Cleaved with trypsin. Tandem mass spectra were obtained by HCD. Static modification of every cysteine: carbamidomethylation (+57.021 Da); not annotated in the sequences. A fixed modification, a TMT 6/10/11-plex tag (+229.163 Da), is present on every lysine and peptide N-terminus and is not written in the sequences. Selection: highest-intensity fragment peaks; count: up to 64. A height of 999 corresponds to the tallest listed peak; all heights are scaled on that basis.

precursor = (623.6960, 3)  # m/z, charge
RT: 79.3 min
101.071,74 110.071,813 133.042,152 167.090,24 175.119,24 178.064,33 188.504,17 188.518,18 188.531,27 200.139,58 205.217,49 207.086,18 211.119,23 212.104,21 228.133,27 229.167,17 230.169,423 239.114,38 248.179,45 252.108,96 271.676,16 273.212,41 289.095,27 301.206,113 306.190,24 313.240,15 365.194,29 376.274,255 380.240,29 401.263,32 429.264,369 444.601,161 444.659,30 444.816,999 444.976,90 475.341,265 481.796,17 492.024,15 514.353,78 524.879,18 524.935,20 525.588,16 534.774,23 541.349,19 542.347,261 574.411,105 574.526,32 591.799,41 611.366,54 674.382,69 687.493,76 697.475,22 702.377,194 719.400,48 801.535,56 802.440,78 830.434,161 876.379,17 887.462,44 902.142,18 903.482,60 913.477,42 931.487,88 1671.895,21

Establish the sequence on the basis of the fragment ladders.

The precursor ion at m/z 623.6960 carries charge 3+, so its neutral mass is 1868.066 Da.

We read the y series from the C-terminus, starting from water plus a proton (19.018):
y1 376.274: +357.256 = K(+229.16)
y2 475.341: +99.067 = V
y3 574.411: +99.070 = V
y4 687.493: +113.082 = L/I
y5 801.535: +114.042 = N
Between the last y ion and the whole peptide (MH+): 1067.54 = a gap that this step does not resolve

Series: b; read from: N-terminus; start: a proton (1.007):
b1 301.206: +300.199 = A with the terminal +229.16
b2 429.264: +128.058 = Q
b3 542.347: +113.083 = L/I
b4 702.377: +160.030 = C(+57.02)
b5 830.434: +128.057 = Q
b6 931.487: +101.053 = T

From b 931.487, y 801.535 and the neutral mass: 137.06 = H

For the matched peptide, AQLCQTHNLVVK, the calculated mass is 1868.071 Da. The ladders do not distinguish L from I.

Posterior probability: 99%
Fragment matches:
y1: 376.274
y2: 475.341
y3: 574.411
y4: 687.493
y5: 801.535
b1: 301.206
b2: 429.264
b3: 542.347
b4: 702.377
b5: 830.434
b6: 931.487
b7^2: 534.774
b8^2: 591.799
b6-18: 913.477
a1: 273.212
a3: 514.353
a4: 674.382
a5: 802.440
a6: 903.482
internal-NL-28: 200.139
internal-TH-28: 211.119
internal-NL: 228.133
internal-TH: 239.114
internal-HN: 252.108
internal-CQ: 289.095
internal-HNL: 365.194
immonium Q: 101.071
immonium H: 110.071
immonium C(cam): 133.042
cleaved tag: 230.169